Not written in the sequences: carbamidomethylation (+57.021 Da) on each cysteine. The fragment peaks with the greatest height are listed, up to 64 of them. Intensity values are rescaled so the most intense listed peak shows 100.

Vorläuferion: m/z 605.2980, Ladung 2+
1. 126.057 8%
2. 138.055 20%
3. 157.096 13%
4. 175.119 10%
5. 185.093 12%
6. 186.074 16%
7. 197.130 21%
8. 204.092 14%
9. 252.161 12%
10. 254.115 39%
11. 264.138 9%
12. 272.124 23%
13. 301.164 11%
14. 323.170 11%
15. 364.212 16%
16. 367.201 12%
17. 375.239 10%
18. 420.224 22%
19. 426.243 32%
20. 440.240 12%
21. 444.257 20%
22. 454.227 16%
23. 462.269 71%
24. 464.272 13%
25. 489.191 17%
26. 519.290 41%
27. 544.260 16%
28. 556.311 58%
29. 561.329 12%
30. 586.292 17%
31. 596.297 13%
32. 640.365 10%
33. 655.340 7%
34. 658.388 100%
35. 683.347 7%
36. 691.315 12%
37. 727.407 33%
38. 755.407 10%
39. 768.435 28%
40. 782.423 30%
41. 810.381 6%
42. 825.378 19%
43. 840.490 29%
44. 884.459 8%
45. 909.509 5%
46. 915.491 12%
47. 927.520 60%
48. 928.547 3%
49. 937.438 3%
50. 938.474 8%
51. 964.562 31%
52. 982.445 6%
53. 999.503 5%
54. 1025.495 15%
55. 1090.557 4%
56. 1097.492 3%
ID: SPSIS[Phospho]PSVSLR (very high, 98%)
Intensity explained: 49%
Neutral mass: 1208.581 Da
Stretches of unproven order: S1-P2, S7-V8, S9-L10
Labelled peaks: 658.388 y6 | 927.520 y9-H3PO4 | 556.311 p-H3PO4++ | 254.115 b3-H2O | 727.407 y7-H3PO4 | 840.490 y8-H3PO4 | 272.124 b3 | 825.378 y7 | 364.212 y7-H3PO4++ | 454.227 b5-H3PO4 | 1025.495 y9 | 157.096 a2 | 464.272 y9-H3PO4++ | 596.297 p-H2O++ | 561.329 y5 | 185.093 b2 | 367.201 b4-H2O | 640.365 y6-H2O | 175.119 y1 | 375.239 y3 | 938.474 y8

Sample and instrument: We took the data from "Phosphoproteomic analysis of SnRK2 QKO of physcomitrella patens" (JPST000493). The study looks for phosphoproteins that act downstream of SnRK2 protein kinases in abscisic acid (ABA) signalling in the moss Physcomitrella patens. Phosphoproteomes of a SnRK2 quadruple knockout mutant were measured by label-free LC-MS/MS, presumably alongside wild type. Sample conditions: organism: Physcomitrella patens. Digested with trypsin. For these measurements the instrument was TripleTOF 5600.